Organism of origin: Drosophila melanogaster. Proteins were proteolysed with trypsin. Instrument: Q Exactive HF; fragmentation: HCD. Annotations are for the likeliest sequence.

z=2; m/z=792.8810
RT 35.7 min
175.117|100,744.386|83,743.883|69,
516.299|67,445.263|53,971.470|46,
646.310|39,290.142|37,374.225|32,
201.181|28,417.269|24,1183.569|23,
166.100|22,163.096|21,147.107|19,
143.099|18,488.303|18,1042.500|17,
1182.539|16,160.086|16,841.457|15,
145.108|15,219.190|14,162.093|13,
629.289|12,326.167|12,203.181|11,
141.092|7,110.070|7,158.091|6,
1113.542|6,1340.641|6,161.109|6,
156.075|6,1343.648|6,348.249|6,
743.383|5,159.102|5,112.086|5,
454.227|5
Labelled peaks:
| m/z | ion |
|---|---|
| 175.12 | y1 |
| 744.39 | precursor-H3PO4²⁺+i |
| 743.88 | precursor-H3PO4²⁺ |
| 516.30 | b3-H3PO4 |
| 445.26 | b2-H3PO4 |
| 971.47 | y8 |
| 646.31 | y5 |
| 290.14 | y2 |
| 1042.50 | y9 |
| 841.46 | b6-H3PO4 |
| 326.17 | int(PLD) |
| 158.09 | y1-NH3 |
| 1113.54 | y10 |
| 112.09 | immonium R-NH3 |
| 454.23 | int(PLDQ) |
Peptide call: [+304.2054]-S[+79.9663]AAPLDQVEDR, probability 99%
Molecular formula: C56[13C]7H106N18[15N]O26P
Monoisotopic mass: 1583.7499 Da
Precursor mass error: -1.6 ppm
Intensity explained: 61%
Bond coverage: 6 of 10
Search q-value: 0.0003
Organism: Drosophila melanogaster
Precursor neutral mass: 1583.747 Da
Order taken from the database: P4-D6, Q7-E9